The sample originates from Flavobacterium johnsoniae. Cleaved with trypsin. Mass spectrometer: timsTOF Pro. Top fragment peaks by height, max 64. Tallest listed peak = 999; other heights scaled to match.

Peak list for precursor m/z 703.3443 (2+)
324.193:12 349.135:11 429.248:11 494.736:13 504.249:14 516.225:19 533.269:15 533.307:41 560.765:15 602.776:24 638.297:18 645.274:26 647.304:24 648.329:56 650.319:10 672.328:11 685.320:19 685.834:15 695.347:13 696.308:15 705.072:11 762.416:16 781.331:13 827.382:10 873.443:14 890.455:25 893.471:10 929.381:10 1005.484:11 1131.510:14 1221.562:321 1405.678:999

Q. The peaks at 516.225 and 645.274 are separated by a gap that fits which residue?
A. gap=129.049; residue=glutamate (E); residue mass=129.043

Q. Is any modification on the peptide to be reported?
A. No modification to report.

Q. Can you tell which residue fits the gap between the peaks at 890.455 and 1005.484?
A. The spacing comes out at 115.029. That corresponds to aspartate (D), residue mass 115.027.

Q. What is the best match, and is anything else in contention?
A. LATDDELDKETR
Match confidence: 0.99

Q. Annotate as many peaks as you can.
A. y8-NH3^2+ 494.74, b5 516.23, y4 533.31, y9^2+ 560.77, y10-NH3^2+ 602.78, y11-NH3^2+ 638.30, b6 645.27, y5 648.33, y7-NH3 873.44, y7 890.46, y8 1005.48, y10 1221.56, prec 1405.68

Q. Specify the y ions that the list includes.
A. y4, y5, y7, y8, y9 and y10.

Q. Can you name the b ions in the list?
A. b5 and b6.